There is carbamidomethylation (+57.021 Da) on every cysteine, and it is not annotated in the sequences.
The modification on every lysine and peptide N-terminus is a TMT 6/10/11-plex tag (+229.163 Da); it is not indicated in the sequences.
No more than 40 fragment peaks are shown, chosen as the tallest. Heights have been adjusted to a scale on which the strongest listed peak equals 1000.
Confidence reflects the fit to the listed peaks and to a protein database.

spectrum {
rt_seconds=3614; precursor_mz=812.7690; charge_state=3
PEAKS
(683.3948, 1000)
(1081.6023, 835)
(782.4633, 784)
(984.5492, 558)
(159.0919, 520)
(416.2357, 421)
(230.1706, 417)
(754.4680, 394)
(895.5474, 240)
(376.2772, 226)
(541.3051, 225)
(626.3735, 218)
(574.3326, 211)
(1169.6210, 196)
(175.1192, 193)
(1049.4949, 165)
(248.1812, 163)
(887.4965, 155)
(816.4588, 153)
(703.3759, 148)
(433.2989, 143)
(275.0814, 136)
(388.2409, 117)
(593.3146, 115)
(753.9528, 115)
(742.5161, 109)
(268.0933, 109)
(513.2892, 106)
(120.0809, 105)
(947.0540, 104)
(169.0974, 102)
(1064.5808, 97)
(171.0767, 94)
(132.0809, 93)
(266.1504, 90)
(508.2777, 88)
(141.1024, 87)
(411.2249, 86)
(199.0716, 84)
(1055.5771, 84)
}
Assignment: GEPLGVICNWPPALESALQR - very strong
Modified residues: only the fixed ones; Chemical formula: C106[13C]4H175N28[15N]O31S; Precursor mass error: +0.7 ppm; Matched intensity: 83%; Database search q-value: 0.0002; From protein: Disco-interacting protein 2 homolog B (Dip2b, A0ABK0M0J6); Position in protein: 323-342; Precursor neutral mass: 2435.285 Da; Residues the ladder does not order: G1-E2, S16-Q19
Assignments:
- 141.1024: internal PA-CO
- 159.0919: imm W
- 169.0974: internal PA
- 175.1192: y1
- 230.1706: cleaved tag
- 266.1504: internal PPA
- 275.0814: internal CN
- 388.2409: a2
- 411.2249: internal PALE
- 416.2357: b2
- 508.2777: internal PPALE
- 513.2892: b3
- 541.3051: y10++
- 574.3326: y5
- 626.3735: b4
- 683.3948: b5
- 703.3759: y6
- 754.4680: a6
- 782.4633: b6
- 816.4588: y7
- 887.4965: y8
- 895.5474: b7
- 984.5492: y9
- 1055.5771: b8
- 1064.5808: y10-NH3
- 1081.6023: y10
- 1169.6210: b9

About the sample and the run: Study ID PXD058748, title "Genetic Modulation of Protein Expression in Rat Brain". The specimen is from Rattus norvegicus. Sample conditions: material: whole brain. The enzyme used for digestion was trypsin. MS2 spectra: HCD, acquired on Orbitrap Fusion.